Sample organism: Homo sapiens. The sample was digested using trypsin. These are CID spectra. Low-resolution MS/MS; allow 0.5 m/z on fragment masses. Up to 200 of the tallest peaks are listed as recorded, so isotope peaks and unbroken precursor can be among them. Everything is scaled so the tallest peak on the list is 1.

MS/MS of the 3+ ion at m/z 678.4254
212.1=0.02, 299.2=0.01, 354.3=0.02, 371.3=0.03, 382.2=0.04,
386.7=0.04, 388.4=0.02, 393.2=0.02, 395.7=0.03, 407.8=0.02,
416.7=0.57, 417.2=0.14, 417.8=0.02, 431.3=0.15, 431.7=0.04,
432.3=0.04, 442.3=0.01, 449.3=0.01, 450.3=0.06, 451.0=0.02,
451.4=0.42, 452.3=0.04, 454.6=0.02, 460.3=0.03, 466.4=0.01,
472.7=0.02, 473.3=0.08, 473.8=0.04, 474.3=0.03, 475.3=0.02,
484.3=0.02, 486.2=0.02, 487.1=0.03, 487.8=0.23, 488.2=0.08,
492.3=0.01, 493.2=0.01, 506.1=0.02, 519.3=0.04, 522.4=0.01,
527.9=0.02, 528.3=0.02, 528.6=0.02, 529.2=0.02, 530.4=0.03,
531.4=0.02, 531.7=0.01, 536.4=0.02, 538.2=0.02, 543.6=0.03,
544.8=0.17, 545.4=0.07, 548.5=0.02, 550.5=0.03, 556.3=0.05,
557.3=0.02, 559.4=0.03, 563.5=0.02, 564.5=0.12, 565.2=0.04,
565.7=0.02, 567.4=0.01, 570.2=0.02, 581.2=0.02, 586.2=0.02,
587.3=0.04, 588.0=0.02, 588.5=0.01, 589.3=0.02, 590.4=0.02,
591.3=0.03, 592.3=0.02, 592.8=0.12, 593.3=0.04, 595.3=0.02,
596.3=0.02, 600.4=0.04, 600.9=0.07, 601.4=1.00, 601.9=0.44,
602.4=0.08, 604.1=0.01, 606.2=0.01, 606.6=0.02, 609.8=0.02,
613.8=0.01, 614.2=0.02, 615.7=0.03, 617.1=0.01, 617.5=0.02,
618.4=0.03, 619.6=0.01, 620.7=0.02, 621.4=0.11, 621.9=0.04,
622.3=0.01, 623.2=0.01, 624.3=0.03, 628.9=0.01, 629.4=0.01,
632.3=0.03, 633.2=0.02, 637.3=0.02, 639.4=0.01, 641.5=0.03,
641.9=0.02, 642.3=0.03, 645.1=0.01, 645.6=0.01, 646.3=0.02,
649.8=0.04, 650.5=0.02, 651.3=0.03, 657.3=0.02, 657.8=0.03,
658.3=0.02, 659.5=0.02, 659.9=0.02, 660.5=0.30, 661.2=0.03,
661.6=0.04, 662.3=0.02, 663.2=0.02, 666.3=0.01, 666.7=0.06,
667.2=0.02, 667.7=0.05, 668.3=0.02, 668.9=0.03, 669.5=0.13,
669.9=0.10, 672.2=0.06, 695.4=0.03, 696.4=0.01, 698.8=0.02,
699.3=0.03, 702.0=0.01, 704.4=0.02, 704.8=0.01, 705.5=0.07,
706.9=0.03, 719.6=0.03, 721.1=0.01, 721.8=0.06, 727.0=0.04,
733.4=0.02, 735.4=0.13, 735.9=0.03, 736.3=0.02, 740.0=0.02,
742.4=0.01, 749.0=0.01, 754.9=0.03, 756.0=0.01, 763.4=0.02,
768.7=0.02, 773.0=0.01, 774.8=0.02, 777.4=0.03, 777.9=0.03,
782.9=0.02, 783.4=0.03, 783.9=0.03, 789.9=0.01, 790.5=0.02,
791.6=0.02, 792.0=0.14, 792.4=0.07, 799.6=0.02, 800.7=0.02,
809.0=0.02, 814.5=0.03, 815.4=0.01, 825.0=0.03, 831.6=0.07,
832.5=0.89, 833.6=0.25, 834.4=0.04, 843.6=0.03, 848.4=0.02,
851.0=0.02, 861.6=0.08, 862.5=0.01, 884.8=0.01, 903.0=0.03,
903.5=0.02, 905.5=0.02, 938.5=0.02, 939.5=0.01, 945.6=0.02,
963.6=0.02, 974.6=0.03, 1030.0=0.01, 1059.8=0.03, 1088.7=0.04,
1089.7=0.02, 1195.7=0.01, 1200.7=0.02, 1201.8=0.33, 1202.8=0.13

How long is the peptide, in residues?
Peptide length = 15 residues.

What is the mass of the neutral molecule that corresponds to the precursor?
2032.254 Da, obtained as 3 × (m/z − 1.00728).

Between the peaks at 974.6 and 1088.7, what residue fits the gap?
Between the peaks lies a gap of 114.1, matching asparagine (N), for which the residue mass is 114.0.

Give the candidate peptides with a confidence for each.
1. (+304.21)-TLASLALNLPGGGLK(+304.21), 0.99

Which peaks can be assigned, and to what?
451.4: y_1 | 564.5: y_2 | 621.4: y_3 | 832.5: y_6 | 416.7: y_6^2 | 945.6: y_7 | 473.3: y_7^2 | 1059.8: y_8 | 519.3: b_2 | 790.5: b_5 | 861.6: b_6 | 431.3: b_6^2 | 974.6: b_7 | 487.8: b_7^2 | 1088.7: b_8 | 544.8: b_8^2 | 1201.8: b_9 | 601.4: b_9^2 | 792.0: b_14^2 | 660.5: y_4-H2O | 659.5: b_4-H2O | 669.5: b_11-H2O^2 | 592.8: b_9-H2O^2 or b_9-NH3^2 | 735.4: y_5 or b_13^2 | 452.3: y_1 iso1 | 862.5: b_6 iso1 | 1089.7: b_8 iso1 | 1202.8: b_9 iso1

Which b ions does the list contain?
b2, b5, b6, b7, b8, b9 and b14.